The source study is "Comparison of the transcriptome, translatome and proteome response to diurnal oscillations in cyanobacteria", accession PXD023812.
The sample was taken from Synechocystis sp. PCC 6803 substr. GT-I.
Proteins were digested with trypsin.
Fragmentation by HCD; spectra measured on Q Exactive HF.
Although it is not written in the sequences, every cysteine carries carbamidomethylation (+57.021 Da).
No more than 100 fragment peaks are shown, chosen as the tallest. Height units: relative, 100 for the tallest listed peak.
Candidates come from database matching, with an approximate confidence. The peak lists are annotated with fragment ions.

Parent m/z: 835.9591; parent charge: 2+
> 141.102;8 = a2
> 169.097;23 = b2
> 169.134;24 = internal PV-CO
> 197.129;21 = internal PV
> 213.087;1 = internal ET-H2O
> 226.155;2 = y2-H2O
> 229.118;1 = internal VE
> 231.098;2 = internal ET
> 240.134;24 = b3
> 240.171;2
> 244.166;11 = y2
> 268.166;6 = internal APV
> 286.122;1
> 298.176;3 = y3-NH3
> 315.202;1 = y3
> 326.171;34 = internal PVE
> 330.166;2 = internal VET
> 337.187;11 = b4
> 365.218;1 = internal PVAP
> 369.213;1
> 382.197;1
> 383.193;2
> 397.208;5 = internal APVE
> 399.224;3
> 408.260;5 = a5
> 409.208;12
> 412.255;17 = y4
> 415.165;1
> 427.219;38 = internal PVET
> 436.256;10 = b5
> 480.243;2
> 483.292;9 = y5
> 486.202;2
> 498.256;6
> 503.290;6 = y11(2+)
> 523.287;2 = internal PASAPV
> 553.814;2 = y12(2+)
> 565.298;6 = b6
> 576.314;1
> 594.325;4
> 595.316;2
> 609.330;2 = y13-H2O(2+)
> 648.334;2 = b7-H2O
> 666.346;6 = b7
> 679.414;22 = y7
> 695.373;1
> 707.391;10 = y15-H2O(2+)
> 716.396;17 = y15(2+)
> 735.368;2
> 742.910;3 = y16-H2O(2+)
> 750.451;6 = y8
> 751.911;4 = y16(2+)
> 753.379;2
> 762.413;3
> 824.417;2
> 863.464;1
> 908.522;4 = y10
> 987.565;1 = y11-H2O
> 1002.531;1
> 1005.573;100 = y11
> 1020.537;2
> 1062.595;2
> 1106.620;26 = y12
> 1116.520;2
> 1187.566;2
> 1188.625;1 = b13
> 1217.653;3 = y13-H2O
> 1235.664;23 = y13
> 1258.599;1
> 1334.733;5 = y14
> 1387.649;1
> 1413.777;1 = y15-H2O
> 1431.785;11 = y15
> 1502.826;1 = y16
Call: [Delta:H(2)C(2)]-AAAPVETPASAPVAPAPK, 85%
Modifications: an acetaldehyde adduct on the N-terminus; Calculated mass: 1669.9039 Da; Intensity explained: 89%; Organism: Synechocystis sp.; Residues the ladder does not order: A1-A2, A9-S10, P12-V13, P17-K18